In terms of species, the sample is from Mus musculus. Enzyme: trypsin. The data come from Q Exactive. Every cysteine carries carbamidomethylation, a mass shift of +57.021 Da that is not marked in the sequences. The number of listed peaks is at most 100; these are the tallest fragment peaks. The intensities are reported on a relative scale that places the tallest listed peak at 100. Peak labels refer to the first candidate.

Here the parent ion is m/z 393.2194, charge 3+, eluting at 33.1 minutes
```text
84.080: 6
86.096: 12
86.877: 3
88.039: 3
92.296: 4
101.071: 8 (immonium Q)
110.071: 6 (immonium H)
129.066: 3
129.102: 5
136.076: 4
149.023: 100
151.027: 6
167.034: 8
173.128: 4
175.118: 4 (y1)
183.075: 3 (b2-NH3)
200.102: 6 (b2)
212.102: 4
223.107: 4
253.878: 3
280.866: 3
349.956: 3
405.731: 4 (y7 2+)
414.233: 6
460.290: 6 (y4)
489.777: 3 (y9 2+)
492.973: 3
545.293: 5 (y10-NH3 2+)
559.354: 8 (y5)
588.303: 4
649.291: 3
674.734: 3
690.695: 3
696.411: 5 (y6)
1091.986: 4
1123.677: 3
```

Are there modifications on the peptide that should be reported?
The answer is no.

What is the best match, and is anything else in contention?
#1 AQAPNHVVVSR (confidence 99%)